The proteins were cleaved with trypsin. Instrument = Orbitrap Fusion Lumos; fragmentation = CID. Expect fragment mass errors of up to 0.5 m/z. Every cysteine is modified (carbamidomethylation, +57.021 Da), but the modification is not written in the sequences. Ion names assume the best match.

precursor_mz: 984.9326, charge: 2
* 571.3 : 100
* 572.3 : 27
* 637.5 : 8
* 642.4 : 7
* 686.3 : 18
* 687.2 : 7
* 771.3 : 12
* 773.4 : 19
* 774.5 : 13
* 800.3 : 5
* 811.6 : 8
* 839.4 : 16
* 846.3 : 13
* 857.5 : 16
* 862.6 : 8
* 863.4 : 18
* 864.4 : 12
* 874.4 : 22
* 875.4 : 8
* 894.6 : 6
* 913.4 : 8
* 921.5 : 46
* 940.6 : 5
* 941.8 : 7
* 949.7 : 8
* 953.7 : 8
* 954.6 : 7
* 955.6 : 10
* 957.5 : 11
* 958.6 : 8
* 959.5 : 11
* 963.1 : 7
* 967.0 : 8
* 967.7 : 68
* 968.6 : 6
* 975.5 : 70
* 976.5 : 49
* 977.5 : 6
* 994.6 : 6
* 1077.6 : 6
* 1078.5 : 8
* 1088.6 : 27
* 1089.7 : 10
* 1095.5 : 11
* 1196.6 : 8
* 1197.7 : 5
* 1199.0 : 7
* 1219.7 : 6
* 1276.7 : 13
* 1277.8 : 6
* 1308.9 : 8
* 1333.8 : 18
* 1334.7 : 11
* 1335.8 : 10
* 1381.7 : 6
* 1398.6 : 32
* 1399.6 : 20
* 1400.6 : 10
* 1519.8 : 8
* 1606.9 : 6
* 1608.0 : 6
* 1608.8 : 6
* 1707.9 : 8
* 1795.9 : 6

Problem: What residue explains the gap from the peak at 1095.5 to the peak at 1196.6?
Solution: Observed difference: 101.1. Matching residue: threonine (T). Residue mass: 101.0.

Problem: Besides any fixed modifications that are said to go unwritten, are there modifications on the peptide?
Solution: The answer is yes: oxidation on M2.

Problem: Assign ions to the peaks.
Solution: [(571.3, "y5"), (572.3, "y5+i"), (686.3, "y6"), (687.2, "y6+i"), (773.4, "y7"), (857.5, "y8-NH3"), (863.4, "b9-H2O"), (864.4, "b9-H2O+i"), (874.4, "y8"), (875.4, "y8+i"), (957.5, "y9-H2O"), (958.6, "y9-H2O+i"), (975.5, "y9"), (994.6, "b10"), (1077.6, "b11-H2O"), (1078.5, "b11-NH3"), (1088.6, "y10"), (1089.7, "y10+i"), (1095.5, "b11"), (1196.6, "b12"), (1197.7, "b12+i"), (1219.7, "y11"), (1276.7, "y12"), (1277.8, "y12+i"), (1333.8, "y13"), (1334.7, "y13+i"), (1381.7, "b14-NH3"), (1398.6, "b14"), (1399.6, "b14+i"), (1519.8, "y15"), (1606.9, "y16"), (1608.0, "y16+i"), (1707.9, "y17")]

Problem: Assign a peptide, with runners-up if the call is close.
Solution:
1. NM(+15.99)TSGEGGMITTSDPEVAR, 0.90